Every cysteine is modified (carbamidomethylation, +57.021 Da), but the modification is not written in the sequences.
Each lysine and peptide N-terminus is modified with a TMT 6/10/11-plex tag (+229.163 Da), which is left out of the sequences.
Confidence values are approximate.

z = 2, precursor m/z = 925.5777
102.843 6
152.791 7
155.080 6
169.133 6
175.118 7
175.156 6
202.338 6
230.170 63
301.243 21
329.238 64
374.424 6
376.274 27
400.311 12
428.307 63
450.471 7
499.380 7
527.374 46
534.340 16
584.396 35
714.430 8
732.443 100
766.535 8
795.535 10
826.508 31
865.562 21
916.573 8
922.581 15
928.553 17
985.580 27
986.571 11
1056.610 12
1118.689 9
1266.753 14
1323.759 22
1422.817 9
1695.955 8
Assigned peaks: 376.274 = y1 +K; 534.340 = y3 +GT; 732.443 = y5 +PT; 928.553 = y7 +PV; 985.580 = y8 +G; 1056.610 = y9 +A; 1266.753 = y11 +PL; 1323.759 = y12 +G; 1422.817 = y13 +V; 329.238 = b1 +V; 428.307 = b2 +V; 527.374 = b3 +V; 584.396 = b4 +G; 865.562 = b7 +PLA; 922.581 = b8 +G; 1118.689 = b10 +PV; 714.430 = y5-H2O; 301.243 = a1; 400.311 = a2; 499.380 = a3; 916.573 = precursor-H2O++; 155.080 = GP internal; 230.170 = whole tag
ID: VVVGPLAGPVPTGTK
ID confidence: secure, 99%
Elemental formula: C80[13C]8H150N18[15N]2O22; Calculated monoisotopic mass: 1849.1443 Da; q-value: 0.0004; Protein match: Bromodomain PHD finger transcription factor (BPTF, A0A8V1AHH6); Protein positions: 1972-1986; Observed mass: 1849.141 Da

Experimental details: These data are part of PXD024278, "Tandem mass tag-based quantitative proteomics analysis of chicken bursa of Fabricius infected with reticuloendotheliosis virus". The sample was taken from Gallus gallus. Sample details: strain: specific-pathogen-free chicken; material: bursa of Fabricius; fraction: 5. For digestion, trypsin was used. Spectra were acquired by HCD fragmentation; the instrument was Q Exactive Plus.